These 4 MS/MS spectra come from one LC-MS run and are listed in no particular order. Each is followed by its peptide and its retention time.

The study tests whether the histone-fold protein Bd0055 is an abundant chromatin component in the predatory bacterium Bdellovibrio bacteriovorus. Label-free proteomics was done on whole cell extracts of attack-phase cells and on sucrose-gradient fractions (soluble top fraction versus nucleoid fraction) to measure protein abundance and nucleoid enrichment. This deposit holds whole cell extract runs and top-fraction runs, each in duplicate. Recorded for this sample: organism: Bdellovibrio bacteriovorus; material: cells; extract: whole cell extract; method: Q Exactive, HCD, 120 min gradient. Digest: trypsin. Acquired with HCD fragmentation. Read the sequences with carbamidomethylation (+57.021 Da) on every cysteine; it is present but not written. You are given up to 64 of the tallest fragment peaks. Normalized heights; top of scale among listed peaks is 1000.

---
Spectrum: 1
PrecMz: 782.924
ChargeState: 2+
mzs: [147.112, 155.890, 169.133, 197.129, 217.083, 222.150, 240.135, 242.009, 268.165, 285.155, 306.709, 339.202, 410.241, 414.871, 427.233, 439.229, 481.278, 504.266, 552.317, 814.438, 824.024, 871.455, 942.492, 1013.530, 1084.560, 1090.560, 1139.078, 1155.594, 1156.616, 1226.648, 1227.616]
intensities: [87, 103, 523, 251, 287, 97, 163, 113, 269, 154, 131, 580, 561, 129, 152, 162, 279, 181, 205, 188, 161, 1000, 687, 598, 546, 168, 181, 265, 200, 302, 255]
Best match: AAPVAAAAAGPAAAVEEK (0.99)
Assigned peaks: 147.112 y1, 169.133 int(PV-CO), 197.129 int(PV), 240.135 b3, 268.165 int(APV), 285.155 int(AAAA), 339.202 b4, 410.241 b5, 481.278 b6, 504.266 y4, 552.317 b7, 814.438 y8, 871.455 y9, 942.492 y10, 1013.530 y11, 1084.560 y12, 1155.594 y13, 1226.648 y14
RT (min): 74.5

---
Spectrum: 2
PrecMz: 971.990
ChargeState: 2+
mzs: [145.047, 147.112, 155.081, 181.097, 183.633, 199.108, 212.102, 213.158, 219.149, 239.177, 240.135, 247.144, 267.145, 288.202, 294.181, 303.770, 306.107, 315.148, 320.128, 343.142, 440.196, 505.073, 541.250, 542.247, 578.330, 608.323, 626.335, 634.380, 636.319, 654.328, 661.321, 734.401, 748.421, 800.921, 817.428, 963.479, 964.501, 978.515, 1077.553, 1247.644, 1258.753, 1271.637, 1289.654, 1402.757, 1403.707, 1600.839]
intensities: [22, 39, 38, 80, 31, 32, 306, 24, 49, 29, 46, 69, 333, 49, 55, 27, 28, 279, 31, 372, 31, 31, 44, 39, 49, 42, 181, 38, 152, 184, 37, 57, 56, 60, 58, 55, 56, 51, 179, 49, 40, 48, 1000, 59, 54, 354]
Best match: PGGMPTLPDVTENTLTATK (0.99)
Assigned peaks: 147.112 y1, 155.081 b2, 181.097 int(PT-H2O), 199.108 int(PT), 212.102 b3, 315.148 a4, 343.142 b4, 440.196 b5, 541.250 b6, 542.247 int(PDVTE), 626.335 a7, 634.380 y6, 636.319 b7-H2O, 654.328 b7, 748.421 y7, 800.921 y15++, 963.479 p-NH3++, 978.515 y9, 1271.637 y12-H2O, 1289.654 y12, 1402.757 y13, 1600.839 y15
RT (min): 119.0

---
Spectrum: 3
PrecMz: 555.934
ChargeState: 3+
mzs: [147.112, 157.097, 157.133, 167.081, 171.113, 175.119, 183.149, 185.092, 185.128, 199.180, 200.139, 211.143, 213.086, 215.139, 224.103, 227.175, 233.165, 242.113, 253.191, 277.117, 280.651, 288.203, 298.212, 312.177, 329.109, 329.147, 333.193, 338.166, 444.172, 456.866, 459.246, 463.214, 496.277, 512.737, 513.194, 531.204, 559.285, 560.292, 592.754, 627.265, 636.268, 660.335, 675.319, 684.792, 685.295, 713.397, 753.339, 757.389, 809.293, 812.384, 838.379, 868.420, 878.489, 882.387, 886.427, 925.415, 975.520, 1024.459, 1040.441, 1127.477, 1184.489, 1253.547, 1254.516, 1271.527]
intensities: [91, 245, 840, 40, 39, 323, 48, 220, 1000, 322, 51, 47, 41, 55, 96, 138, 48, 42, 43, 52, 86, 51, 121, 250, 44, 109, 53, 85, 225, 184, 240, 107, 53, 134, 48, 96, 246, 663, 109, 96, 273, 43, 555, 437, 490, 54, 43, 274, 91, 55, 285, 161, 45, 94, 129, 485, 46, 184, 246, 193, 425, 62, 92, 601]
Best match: ALLPSGSDSYDTFHR (0.99)
Assigned peaks: 157.097 int(PS-CO), 157.133 a2, 167.081 int(PS-H2O), 175.119 y1, 183.149 int(LP-CO), 185.092 int(PS), 185.128 b2, 199.180 int(LL-CO), 211.143 int(LP), 224.103 int(PSG-H2O), 227.175 int(LL), 242.113 int(PSG), 280.651 y4++, 298.212 b3, 312.177 y2, 329.147 int(PSGS), 338.166 y5++, 444.172 int(PSGSD), 456.866 y12+++, 459.246 y3, 463.214 y7++, 531.204 int(PSGSDS), 560.292 y4, 592.754 y10++, 627.265 y11-H2O++, 636.268 y11++, 675.319 y5, 684.792 y12++, 685.295 y12++ M+1, 838.379 y6, 925.415 y7, 1040.441 y8, 1127.477 y9, 1184.489 y10, 1271.527 y11
RT (min): 86.6

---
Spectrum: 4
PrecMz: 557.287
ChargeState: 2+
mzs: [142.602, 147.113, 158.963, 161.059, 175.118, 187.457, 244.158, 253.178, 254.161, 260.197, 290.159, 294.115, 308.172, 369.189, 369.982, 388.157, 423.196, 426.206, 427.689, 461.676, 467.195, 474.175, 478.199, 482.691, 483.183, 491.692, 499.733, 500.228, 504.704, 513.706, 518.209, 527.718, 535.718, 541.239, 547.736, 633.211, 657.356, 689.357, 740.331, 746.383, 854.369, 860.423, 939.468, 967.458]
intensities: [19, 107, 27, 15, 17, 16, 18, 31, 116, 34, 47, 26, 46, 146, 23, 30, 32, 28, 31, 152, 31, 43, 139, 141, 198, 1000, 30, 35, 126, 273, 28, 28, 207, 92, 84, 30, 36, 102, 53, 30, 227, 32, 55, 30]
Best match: RPN[Deamidated]GDQANLK (0.98)
Assigned peaks: 147.113 y1, 254.161 b2, 260.197 y2, 369.189 b3, 426.206 b4, 427.689 b8++, 541.239 b5, 740.331 b7, 854.369 b8, 860.423 y8, 939.468 a9, 967.458 b9
RT (min): 32.1